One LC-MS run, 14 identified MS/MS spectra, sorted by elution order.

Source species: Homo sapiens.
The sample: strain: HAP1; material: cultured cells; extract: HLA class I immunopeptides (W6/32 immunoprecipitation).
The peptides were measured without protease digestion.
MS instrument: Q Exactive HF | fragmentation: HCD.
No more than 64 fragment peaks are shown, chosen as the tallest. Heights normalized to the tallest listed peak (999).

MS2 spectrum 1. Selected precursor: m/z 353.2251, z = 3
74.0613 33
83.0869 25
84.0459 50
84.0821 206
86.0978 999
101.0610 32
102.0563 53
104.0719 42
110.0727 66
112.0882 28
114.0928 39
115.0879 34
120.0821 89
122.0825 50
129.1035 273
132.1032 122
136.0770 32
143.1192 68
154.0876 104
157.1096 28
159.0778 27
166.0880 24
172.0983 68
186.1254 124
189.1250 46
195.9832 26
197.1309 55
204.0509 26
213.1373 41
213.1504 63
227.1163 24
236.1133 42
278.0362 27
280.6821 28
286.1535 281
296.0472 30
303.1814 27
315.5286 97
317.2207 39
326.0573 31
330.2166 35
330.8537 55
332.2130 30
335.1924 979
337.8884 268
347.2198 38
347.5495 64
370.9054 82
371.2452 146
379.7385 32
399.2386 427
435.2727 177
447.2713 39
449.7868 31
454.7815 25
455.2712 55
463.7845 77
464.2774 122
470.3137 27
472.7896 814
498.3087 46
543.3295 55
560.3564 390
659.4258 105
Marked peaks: 86.10 -> imm(L/I) | 399.24 -> b3 | 560.36 -> y5 | 286.15 -> b2 | 84.08 -> imm(K-17) | 435.27 -> b7^2 | 371.25 -> a3 | 186.13 -> internal KG | 132.10 -> y1 | 659.43 -> y6 | 463.78 -> b8^2 | 347.55 -> prec-17^3 | 455.27 -> b8-17^2 | 543.33 -> y5-17 | 102.06 -> imm(E) | 84.05 -> imm(E-18) | 498.31 -> b4 | 189.13 -> y2 | 317.22 -> y3 | 114.09 -> y1-18 | 347.22 -> prec-18^3 | 330.22 -> y6^2 | 112.09 -> imm(R-17) | 280.68 -> y5^2 | 470.31 -> a4 | 454.78 -> b8-18^2
Peptide matches:
1. REIVSRKGL - 99%
Mods: none; Order taken from the database: R1-E2, S5-R6

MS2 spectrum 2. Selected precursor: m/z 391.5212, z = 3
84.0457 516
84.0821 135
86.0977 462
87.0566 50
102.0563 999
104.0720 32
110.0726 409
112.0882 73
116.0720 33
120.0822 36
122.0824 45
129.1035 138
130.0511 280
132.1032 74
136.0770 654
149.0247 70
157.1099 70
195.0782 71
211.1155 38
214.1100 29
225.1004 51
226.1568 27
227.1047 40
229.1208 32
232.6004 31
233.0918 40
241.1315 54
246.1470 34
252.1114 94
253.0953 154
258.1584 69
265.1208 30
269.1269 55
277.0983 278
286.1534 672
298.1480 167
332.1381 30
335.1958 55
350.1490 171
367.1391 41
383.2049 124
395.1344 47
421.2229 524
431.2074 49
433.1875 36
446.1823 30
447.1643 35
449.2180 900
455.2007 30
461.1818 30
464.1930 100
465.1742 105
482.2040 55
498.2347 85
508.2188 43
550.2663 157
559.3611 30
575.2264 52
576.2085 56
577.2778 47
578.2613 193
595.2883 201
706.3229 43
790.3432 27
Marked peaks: 102.06 -> imm(E) | 449.22 -> b3 | 286.15 -> b2 | 136.08 -> imm(Y) | 421.22 -> a3 | 84.05 -> imm(E-18) | 86.10 -> imm(L/I) | 110.07 -> imm(H) | 595.29 -> y5 | 578.26 -> b4 | 350.15 -> internal PDH | 298.15 -> y5^2 | 550.27 -> a4 | 253.10 -> internal DH | 383.20 -> y3 | 464.19 -> internal PDHN | 252.11 -> internal HN | 498.23 -> y4 | 132.10 -> y1 | 112.09 -> imm(R-17) | 258.16 -> a2 | 269.13 -> b2-17 | 225.10 -> internal DH-28 | 87.06 -> imm(N) | 431.21 -> b3-18 | 577.28 -> y5-18 | 706.32 -> y6-18 | 367.14 -> internal DHN | 227.10 -> internal EP | 246.15 -> y2 | 229.12 -> y2-17 | 455.20 -> b7-18^2 | 790.34 -> b6
Peptide matches:
1. REYEPDHNL - 99%
Mods: none; Order taken from the database: R1-E2

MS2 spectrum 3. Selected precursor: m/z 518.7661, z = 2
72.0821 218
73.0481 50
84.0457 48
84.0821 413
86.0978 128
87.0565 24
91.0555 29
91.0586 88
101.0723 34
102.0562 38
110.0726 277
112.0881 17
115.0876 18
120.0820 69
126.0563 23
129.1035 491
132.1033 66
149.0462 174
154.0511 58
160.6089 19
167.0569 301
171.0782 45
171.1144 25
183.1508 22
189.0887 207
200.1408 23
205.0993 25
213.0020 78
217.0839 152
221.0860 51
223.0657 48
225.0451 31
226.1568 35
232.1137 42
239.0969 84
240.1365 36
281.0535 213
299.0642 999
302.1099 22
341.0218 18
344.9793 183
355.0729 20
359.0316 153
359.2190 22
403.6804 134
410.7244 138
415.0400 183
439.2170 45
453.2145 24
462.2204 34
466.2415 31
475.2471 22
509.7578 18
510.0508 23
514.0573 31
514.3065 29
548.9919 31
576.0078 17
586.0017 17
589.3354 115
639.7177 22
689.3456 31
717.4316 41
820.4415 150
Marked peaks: 84.08 -> imm(K-17) | 72.08 -> imm(V) | 189.09 -> a2 | 217.08 -> b2 | 820.44 -> y7 | 410.72 -> y7^2 | 403.68 -> b7^2 | 86.10 -> imm(L/I) | 589.34 -> y5 | 132.10 -> y1 | 84.05 -> imm(E-18) | 717.43 -> y6 | 102.06 -> imm(E) | 466.24 -> y8-18^2 | 453.21 -> b8^2 | 359.22 -> y6^2 | 475.25 -> y8^2 | 509.76 -> prec-18^2 | 112.09 -> imm(R-17)
Peptide matches:
1. SECKSRDVL - 90%

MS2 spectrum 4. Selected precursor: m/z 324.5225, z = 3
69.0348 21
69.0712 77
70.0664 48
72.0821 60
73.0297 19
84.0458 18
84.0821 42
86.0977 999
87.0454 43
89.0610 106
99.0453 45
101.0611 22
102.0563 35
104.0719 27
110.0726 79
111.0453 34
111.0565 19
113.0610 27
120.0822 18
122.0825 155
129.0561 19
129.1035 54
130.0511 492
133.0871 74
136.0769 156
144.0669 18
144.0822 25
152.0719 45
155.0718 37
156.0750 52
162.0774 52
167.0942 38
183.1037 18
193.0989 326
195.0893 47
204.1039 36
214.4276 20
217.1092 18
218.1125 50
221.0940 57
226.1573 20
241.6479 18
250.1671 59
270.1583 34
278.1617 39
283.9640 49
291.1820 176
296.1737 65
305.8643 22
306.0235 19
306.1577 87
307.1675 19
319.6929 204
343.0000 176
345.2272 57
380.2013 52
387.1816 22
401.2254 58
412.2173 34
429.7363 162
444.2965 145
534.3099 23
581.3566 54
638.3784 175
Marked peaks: 86.10 -> imm(L/I) | 193.10 -> internal GY-28 | 319.69 -> y6^2 | 291.18 -> y5^2 | 638.38 -> y6 | 429.74 -> y8^2 | 136.08 -> imm(Y) | 444.30 -> y4 | 110.07 -> imm(H) | 72.08 -> imm(V) | 401.23 -> y7^2 | 345.23 -> y3 | 221.09 -> internal GY | 581.36 -> y5 | 195.09 -> internal GH | 167.09 -> internal GH-28
Peptide matches:
1. IGYGHVRAV - 99%
Mods: none; Order taken from the database: R7-V9

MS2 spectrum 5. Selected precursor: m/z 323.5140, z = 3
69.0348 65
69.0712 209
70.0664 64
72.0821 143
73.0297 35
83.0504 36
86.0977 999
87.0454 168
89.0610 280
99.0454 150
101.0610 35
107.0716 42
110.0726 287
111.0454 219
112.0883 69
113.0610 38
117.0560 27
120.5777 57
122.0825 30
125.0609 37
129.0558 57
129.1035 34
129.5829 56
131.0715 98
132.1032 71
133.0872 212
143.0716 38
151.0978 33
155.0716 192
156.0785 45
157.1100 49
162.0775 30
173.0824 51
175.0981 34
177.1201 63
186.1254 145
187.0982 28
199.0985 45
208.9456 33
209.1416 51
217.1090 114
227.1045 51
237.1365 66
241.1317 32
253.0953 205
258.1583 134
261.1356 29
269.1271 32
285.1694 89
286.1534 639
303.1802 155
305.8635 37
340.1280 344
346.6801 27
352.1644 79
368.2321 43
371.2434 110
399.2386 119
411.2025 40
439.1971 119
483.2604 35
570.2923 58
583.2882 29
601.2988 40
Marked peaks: 86.10 -> imm(L/I) | 286.15 -> b2 | 340.13 -> internal SDH | 110.07 -> imm(H) | 72.08 -> imm(V) | 258.16 -> a2 | 439.20 -> internal SDHV | 399.24 -> b3 | 371.24 -> a3 | 352.16 -> internal DHV | 132.10 -> y1 | 112.09 -> imm(R-17) | 570.29 -> y5 | 368.23 -> y3 | 601.30 -> b5 | 483.26 -> y4 | 269.13 -> b2-17 | 583.29 -> b5-18
Peptide matches:
1. REISDHVL - 99%
Mods: none; Order taken from the database: R1-E2, H6-V7

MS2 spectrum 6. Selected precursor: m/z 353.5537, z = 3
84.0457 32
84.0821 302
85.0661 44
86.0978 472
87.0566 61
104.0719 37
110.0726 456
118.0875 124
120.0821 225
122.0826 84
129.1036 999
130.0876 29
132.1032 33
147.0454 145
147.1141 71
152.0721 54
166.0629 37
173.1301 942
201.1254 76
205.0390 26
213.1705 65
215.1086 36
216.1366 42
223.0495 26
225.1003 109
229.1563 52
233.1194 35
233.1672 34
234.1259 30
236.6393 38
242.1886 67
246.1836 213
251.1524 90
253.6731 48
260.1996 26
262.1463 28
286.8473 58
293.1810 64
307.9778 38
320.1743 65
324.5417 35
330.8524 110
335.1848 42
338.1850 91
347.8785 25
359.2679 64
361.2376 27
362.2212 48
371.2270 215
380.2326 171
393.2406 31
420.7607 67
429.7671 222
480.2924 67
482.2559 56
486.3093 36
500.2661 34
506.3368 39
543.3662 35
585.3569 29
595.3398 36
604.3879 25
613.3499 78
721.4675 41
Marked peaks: 173.13 -> a2 | 86.10 -> imm(L/I) | 110.07 -> imm(H) | 84.08 -> imm(K-17) | 120.08 -> imm(F) | 429.77 -> y7^2 | 246.18 -> y2 | 118.09 -> y1 | 225.10 -> internal HS | 338.19 -> b3 | 251.15 -> internal LH | 201.13 -> b2 | 420.76 -> y7-18^2 | 242.19 -> internal IK | 320.17 -> b3-18 | 359.27 -> y3 | 286.85 -> y7^3 | 229.16 -> y2-17 | 253.67 -> y4^2 | 216.14 -> internal SK | 721.47 -> y6 | 506.34 -> y4 | 486.31 -> y8^2 | 324.54 -> y8^3 | 500.27 -> internal HSKF | 361.24 -> y6^2 | 347.88 -> prec-17^3
Peptide matches:
1. SLHSKFIKV - 99%
Mods: none; Order taken from the database: S4-K5

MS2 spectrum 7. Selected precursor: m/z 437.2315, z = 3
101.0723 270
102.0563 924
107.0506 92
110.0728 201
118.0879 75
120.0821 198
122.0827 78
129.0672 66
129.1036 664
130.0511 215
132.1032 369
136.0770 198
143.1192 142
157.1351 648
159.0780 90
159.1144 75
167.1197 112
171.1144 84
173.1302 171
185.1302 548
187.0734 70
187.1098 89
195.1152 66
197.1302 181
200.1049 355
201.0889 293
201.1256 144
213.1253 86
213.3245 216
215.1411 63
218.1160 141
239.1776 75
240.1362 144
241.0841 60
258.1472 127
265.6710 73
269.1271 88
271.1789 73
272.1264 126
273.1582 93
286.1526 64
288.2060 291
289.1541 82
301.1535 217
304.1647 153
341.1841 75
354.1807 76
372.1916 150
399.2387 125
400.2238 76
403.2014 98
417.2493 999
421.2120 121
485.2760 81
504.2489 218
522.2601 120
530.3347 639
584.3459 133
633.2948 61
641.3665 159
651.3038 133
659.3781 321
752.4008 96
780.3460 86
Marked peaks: 417.25 -> y3 | 102.06 -> imm(E) | 530.33 -> y4 | 132.10 -> y1 | 659.38 -> y5 | 288.21 -> y2 | 504.25 -> b4-18 | 136.08 -> imm(Y) | 641.37 -> y5-18 | 240.14 -> b2-18 | 651.30 -> b5 | 258.15 -> b2 | 399.24 -> y3-18 | 421.21 -> b3 | 522.26 -> b4 | 403.20 -> b3-18 | 780.35 -> b6 | 400.22 -> y3-17 | 265.67 -> y4^2 | 271.18 -> y2-17 | 633.29 -> b5-18
Peptide matches:
1. KEYTEEIERL - 99%
Mods: none; Order taken from the database: K1-E2

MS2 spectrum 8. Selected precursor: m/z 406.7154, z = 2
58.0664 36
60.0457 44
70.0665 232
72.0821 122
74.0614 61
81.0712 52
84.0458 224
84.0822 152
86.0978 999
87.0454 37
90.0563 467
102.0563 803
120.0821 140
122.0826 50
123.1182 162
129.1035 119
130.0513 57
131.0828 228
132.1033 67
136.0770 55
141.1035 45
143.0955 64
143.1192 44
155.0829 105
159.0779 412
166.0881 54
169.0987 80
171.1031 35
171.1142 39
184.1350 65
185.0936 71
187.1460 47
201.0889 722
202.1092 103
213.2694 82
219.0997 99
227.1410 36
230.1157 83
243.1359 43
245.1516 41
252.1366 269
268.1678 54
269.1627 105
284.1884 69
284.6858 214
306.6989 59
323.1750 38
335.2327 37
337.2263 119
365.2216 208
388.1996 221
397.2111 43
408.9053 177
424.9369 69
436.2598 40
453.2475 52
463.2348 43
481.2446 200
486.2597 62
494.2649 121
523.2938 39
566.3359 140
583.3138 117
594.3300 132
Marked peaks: 86.10 -> imm(L/I) | 102.06 -> imm(E) | 201.09 -> y2-18 | 90.06 -> y1 | 159.08 -> b2 | 252.14 -> internal PPG | 70.07 -> imm(P) | 131.08 -> a2 | 84.05 -> imm(E-18) | 365.22 -> internal PPGL | 481.24 -> b6 | 566.34 -> a7 | 594.33 -> b7 | 494.26 -> internal PPGLE | 583.31 -> y6 | 155.08 -> internal PG | 219.10 -> y2 | 230.12 -> b3 | 169.10 -> internal AP | 486.26 -> y5 | 268.17 -> internal PGL | 453.25 -> a6 | 141.10 -> internal AP-28 | 143.12 -> internal GL-28 | 60.05 -> a1 | 243.14 -> internal LE | 397.21 -> internal PGLE | 463.23 -> b6-18 | 171.11 -> internal GL | 323.18 -> internal APPG
Peptide matches:
1. SAAPPGLEA - 99%
Mods: none; Order taken from the database: S1-A2, P5-G6

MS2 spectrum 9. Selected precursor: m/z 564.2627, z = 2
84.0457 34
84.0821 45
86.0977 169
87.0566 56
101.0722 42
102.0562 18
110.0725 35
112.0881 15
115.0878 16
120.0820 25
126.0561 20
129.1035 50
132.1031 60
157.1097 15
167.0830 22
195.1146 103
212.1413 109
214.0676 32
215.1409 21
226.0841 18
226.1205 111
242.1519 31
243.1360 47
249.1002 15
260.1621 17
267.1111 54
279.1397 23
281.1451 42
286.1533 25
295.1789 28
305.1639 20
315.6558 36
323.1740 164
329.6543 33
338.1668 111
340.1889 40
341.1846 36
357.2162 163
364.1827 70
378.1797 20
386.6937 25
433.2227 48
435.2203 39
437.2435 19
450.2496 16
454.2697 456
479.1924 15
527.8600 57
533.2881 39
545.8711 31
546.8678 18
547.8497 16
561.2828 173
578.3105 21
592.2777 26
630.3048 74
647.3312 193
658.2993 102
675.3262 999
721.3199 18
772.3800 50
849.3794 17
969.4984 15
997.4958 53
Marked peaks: 86.10 -> imm(L/I) | 132.10 -> y1 | 267.11 -> b2 | 101.07 -> imm(Q) | 110.07 -> imm(H) | 84.05 -> imm(E-18) | 592.28 -> b5 | 279.14 -> y2 | 215.14 -> y2-64 | 102.06 -> imm(E) | 721.32 -> b6 | 849.38 -> b7 | 479.19 -> b4 | 249.10 -> b2-18
Peptide matches:
1. HEPDIEQM(+15.99)L - 90%
Mods: oxidation on M8; Order taken from the database: H1-E2, P3-D4

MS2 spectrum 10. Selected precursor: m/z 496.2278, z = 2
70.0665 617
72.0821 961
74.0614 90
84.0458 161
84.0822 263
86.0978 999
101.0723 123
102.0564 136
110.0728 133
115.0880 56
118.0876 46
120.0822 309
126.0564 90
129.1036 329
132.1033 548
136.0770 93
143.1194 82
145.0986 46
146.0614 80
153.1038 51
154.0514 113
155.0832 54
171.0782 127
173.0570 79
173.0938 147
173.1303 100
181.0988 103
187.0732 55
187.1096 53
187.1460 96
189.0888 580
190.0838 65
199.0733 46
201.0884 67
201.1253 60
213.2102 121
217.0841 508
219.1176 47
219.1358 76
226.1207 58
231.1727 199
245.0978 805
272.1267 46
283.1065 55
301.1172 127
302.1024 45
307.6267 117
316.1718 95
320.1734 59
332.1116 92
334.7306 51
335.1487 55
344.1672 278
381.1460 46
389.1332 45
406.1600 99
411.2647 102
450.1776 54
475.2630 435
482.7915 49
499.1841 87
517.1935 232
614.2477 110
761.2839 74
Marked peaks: 86.10 -> imm(L/I) | 72.08 -> imm(V) | 245.10 -> internal PM(+15.99) | 70.07 -> imm(P) | 189.09 -> a2 | 132.10 -> y1 | 217.08 -> b2 | 475.26 -> y4 | 344.17 -> internal PM(+15.99)V | 517.19 -> b5 | 231.17 -> y2 | 84.05 -> imm(E-18) | 102.06 -> imm(E) | 301.12 -> internal DGQ | 101.07 -> imm(Q) | 614.25 -> b6 | 411.26 -> y4-64 | 332.11 -> b3 | 499.18 -> b5-18 | 173.06 -> internal DG | 761.28 -> b7 | 226.12 -> internal QP | 199.07 -> b2-18 | 302.10 -> internal EDG | 389.13 -> b4
Peptide matches:
1. SEDGQPM(+15.99)VL - 99%
Mods: oxidation on M7; Order taken from the database: S1-E2

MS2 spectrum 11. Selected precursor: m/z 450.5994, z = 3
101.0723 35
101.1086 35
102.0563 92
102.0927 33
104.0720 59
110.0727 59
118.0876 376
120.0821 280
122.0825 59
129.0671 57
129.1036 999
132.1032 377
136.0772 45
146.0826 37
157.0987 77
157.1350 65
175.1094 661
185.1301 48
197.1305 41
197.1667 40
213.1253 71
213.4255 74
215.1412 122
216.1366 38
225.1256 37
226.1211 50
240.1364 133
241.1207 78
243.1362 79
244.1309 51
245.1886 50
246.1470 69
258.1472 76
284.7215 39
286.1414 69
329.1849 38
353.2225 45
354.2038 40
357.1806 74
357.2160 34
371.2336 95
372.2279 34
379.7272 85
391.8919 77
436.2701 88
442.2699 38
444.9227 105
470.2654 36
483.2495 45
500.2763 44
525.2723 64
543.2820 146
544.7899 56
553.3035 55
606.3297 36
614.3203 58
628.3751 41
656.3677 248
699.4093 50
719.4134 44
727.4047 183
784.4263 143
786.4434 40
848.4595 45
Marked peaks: 132.10 -> y1 | 120.08 -> imm(F) | 240.14 -> b2-18 | 444.92 -> prec-17^3 | 371.23 -> b3 | 102.06 -> imm(E) | 241.12 -> b2-17 | 258.15 -> b2 | 544.79 -> b9-17^2 | 553.30 -> b9^2 | 245.19 -> y2 | 353.22 -> b3-18 | 483.25 -> b4-17 | 500.28 -> b4 | 354.20 -> b3-17 | 101.11 -> a1 | 372.23 -> internal KDK | 357.22 -> internal DKI
Peptide matches:
1. KELEFSKDKIL - 99%
Mods: none; Order taken from the database: K1-E2, F5-K9

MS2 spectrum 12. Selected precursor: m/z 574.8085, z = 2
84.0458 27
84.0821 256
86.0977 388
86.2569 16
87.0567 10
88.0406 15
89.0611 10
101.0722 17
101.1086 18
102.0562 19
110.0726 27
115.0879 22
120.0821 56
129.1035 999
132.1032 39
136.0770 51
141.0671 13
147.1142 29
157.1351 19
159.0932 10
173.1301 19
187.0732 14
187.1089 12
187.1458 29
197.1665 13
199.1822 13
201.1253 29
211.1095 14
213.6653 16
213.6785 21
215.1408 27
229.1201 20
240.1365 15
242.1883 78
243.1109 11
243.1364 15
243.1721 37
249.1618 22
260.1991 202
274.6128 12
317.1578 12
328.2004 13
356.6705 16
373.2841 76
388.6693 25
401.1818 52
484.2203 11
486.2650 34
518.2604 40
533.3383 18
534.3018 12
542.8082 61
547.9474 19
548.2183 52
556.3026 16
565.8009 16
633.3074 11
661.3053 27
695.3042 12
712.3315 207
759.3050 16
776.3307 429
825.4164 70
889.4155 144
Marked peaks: 776.33 -> b6 | 86.10 -> imm(L/I) | 84.08 -> imm(K-17) | 712.33 -> b6-64 | 260.20 -> y2 | 889.42 -> b7 | 242.19 -> y2-18 | 373.28 -> y3 | 825.42 -> b7-64 | 542.81 -> prec-64^2 | 401.18 -> b3 | 548.22 -> b4 | 132.10 -> y1 | 243.17 -> y2-17 | 661.31 -> b5 | 84.05 -> imm(E-18) | 388.67 -> b6^2 | 102.06 -> imm(E) | 101.11 -> imm(K) | 565.80 -> prec-18^2 | 759.31 -> b6-17 | 88.04 -> imm(D) | 274.61 -> b4^2 | 633.31 -> a5 | 484.22 -> b4-64
Peptide matches:
1. REDM(+15.99)IDIKL - 99%
Mods: oxidation on M4; Order taken from the database: R1-D3

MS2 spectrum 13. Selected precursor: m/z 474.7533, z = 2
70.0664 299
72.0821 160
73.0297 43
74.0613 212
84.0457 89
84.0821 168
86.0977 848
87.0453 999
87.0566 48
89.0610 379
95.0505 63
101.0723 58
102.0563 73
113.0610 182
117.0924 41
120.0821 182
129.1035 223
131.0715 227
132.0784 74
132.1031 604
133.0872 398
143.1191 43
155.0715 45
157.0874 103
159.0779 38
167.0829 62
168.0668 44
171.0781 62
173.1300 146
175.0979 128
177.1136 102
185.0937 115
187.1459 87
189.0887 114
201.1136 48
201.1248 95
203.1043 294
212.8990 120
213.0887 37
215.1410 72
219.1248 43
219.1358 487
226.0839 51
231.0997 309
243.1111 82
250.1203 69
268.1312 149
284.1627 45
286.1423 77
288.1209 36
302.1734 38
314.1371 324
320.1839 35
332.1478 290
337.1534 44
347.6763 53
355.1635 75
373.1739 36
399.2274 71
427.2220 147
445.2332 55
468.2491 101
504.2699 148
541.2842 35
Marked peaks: 86.10 -> imm(L/I) | 132.10 -> y1 | 219.14 -> y2 | 314.14 -> b3-18 | 231.10 -> b2 | 70.07 -> imm(P) | 203.10 -> a2 | 332.15 -> b3 | 74.06 -> a1 | 268.13 -> internal PST-18 | 504.27 -> y5 | 427.22 -> b4-18 | 185.09 -> internal PS | 189.09 -> internal ST | 201.12 -> y2-18 | 84.05 -> imm(E-18) | 187.15 -> internal TI-28 | 286.14 -> internal PST | 102.06 -> imm(E) | 215.14 -> internal TI | 399.23 -> internal TIPS | 171.08 -> internal ST-18 | 167.08 -> internal PS-18 | 445.23 -> b4 | 302.17 -> y3-18 | 213.09 -> b2-18 | 373.17 -> internal PSTS | 320.18 -> y3
Peptide matches:
1. TETIPSTSL - 85%
2. TETIGDLSI - 15%
Mods: none; Order taken from the database: T1-E2, P5-S6

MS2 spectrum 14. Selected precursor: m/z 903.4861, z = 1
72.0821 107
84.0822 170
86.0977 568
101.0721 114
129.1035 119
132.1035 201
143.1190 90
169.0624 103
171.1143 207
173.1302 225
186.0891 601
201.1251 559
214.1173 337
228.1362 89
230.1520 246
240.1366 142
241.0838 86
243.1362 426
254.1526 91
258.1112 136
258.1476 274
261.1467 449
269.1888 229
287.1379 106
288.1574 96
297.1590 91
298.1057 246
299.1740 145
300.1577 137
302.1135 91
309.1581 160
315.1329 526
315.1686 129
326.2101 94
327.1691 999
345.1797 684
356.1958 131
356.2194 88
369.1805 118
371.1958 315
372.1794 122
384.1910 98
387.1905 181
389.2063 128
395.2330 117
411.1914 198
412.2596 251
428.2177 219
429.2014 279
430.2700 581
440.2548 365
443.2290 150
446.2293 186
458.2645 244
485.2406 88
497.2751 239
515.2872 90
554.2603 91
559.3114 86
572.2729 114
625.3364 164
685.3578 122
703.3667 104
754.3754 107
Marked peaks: 327.17 -> b4-18 | 345.18 -> b4 | 186.09 -> internal GQ | 430.27 -> a5 | 86.10 -> imm(L/I) | 201.13 -> b2 | 315.13 -> internal GQE | 261.15 -> y2 | 243.14 -> y2-18 | 440.25 -> b5-18 | 371.20 -> y3-18 | 429.20 -> y4-17 | 258.15 -> internal LSG | 458.26 -> b5 | 497.28 -> b6-18 | 173.13 -> a2 | 428.22 -> y4-18 | 171.11 -> internal GI | 132.10 -> y1 | 446.23 -> y4 | 625.34 -> b7-18 | 299.17 -> internal IGQ | 240.14 -> internal LSG-18 | 258.11 -> internal QE | 356.20 -> internal GIGQ | 315.17 -> internal SGIG | 389.21 -> y3 | 685.36 -> y7-18 | 101.07 -> imm(Q) | 754.38 -> b8-18 | 703.37 -> y7 | 288.16 -> b3 | 143.12 -> internal GI-28 | 515.29 -> b6 | 228.14 -> internal GIG | 559.31 -> y5
Peptide matches:
1. SLSGIGQEL - 99%
Mods: none; Order taken from the database: S1-L2